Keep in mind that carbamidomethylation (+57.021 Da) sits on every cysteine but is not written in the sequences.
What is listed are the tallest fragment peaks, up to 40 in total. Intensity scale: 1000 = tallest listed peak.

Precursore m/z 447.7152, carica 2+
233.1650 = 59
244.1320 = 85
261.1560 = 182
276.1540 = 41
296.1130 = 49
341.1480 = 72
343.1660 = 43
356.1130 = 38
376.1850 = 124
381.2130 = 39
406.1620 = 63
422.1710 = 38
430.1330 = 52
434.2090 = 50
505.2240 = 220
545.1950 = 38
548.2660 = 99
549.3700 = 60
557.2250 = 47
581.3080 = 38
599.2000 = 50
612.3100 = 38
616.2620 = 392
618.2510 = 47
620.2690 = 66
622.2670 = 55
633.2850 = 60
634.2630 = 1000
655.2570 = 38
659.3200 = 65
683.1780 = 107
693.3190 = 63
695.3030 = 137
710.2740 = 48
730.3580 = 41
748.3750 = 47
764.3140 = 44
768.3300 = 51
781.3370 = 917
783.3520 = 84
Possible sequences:
#1 LFEEN[Deamidated]NK | 60%
#2 LFEENN[Deamidated]K | 35%
These differ only in where the modification sits.
Assignments for the first candidate: [(233.1650, "a2"), (244.1320, "y2-NH3"), (261.1560, "b2"), (376.1850, "y3"), (406.1620, "internal FEE"), (505.2240, "y4"), (616.2620, "b5-H2O"), (634.2630, "b5"), (764.3140, "y6-NH3"), (781.3370, "y6")]

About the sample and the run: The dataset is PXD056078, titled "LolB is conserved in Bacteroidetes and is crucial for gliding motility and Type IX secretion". Source organism: Flavobacterium johnsoniae. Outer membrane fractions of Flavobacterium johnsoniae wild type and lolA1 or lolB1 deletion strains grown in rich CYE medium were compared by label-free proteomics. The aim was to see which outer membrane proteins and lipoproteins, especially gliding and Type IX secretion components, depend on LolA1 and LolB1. Protease: trypsin. Instrument | timsTOF Pro.